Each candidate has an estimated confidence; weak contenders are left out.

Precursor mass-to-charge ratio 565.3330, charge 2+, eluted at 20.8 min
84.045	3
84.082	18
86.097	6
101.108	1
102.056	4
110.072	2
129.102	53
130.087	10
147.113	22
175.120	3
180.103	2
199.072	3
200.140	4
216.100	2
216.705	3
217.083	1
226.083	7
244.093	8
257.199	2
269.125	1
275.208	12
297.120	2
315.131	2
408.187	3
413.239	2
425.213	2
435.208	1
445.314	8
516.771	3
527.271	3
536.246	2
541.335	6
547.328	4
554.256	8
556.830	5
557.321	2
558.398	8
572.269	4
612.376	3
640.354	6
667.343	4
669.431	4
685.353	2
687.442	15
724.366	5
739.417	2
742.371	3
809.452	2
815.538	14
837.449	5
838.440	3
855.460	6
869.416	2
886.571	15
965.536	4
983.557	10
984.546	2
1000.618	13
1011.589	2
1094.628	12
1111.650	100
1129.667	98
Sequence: ENAKEIGIKK (confidence 0.99)
Formula: C49H88N14O16
Monoisotopic mass: 1128.6503 Da
Explained intensity: 68%
Backbone bonds with an ion: 9 of 9
From protein: Phosphatidylcholine translocator ABCB4 (ABCB4, P21439)
Position in protein: 284-293
Measured neutral mass: 1128.651 Da
Peak annotations: 84.045 [E-H2O immonium] | 84.082 [K-NH3 immonium] | 86.097 [L/I immonium] | 101.108 [K immonium] | 102.056 [a1+] | 129.102 [y1-H2O+] | 130.087 [y1-NH3+] | 147.113 [y1+] | 216.100 [a2+] | 226.083 [b2-H2O+] | 244.093 [b2+] | 257.199 [y2-H2O+] | 275.208 [y2+] | 297.120 [b3-H2O+] | 315.131 [b3+] | 413.239 [EIGI internal] | 425.213 [b4-H2O+] | 445.314 [y4+] | 554.256 [b5-H2O+] | 558.398 [y5+] | 572.269 [b5+] | 667.343 [b6-H2O+] | 669.431 [y6-H2O+] | 685.353 [b6+] | 687.442 [y6+] | 724.366 [b7-H2O+] | 742.371 [b7+] | 815.538 [y7+] | 837.449 [b8-H2O+] | 838.440 [b8-NH3+] | 855.460 [b8+] | 886.571 [y8+] | 965.536 [b9-H2O+] | 983.557 [b9+] | 1000.618 [y9+] | 1129.667 [parent+]

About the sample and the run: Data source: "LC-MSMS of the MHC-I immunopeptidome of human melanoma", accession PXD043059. The sample material stems from Homo sapiens. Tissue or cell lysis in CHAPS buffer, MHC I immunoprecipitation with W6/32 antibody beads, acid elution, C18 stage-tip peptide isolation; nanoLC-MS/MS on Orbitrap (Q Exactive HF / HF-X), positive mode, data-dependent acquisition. Conditions of this sample: extract: MHC class I immunoprecipitated peptides. No protease step here; the peptides were measured undigested.